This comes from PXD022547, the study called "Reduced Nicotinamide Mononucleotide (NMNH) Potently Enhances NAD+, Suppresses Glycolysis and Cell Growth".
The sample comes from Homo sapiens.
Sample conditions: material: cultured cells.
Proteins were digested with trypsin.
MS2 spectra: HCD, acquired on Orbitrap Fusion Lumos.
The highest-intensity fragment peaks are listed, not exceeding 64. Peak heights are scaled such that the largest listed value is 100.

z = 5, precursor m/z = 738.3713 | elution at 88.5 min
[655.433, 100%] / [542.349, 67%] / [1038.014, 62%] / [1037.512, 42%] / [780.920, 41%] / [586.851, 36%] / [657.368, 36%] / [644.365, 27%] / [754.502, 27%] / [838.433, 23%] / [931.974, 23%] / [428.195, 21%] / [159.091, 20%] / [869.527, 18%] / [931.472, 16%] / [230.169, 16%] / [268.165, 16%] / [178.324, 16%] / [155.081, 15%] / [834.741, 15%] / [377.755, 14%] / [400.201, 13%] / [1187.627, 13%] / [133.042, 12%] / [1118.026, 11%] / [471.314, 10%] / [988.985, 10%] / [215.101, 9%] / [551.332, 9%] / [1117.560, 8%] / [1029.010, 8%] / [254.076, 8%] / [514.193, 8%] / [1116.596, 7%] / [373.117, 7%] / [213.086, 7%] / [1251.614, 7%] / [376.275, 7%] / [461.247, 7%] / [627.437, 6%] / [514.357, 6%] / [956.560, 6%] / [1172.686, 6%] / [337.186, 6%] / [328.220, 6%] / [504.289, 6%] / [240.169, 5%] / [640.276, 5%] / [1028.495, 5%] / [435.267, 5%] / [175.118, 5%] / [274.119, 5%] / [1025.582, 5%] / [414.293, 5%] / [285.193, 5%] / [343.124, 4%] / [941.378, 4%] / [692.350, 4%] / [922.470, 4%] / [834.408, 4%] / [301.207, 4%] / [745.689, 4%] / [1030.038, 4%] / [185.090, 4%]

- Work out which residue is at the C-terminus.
  Arginine, written R.

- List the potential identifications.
  1. [TMT6plex]-ALGALVDSC[Carbamidomethyl]APGLC[Carbamidomethyl]PDWDSWDASK[TMT6plex]PVTNAR [99%]

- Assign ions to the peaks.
  133.042 is immonium C(cam); 155.081 is int PG; 159.091 is immonium W; 175.118 is y1; 185.090 is int PD-28; 213.086 is int PD; 215.101 is int VD; 230.169 is whole tag; 268.165 is int PGL; 274.119 is int SW; 301.207 is b1; 373.117 is int C[Carbamidomethyl]PD; 414.293 is b2; 428.195 is int PGLC[Carbamidomethyl]; 461.247 is y4; 471.314 is b3; 514.193 is int PDWD; 514.357 is a4; 542.349 is b4; 551.332 is y8^2+; 586.851 is y9^2+; 627.437 is a5; 640.276 is int PGLC[Carbamidomethyl]PD; 644.365 is y10^2+; 655.433 is b5; 657.368 is y6; 754.502 is b6; 780.920 is y12^2+; 834.408 is y20^3+; 838.433 is y13^2+; 869.527 is b7; 922.470 is y14-18^2+; 931.472 is y14^2+; 931.974 is y14^2+ isotope; 956.560 is b8; 988.985 is y15^2+; 1037.512 is y16^2+; 1038.014 is y16^2+ isotope; 1116.596 is b9; 1172.686 is y9; 1187.627 is b10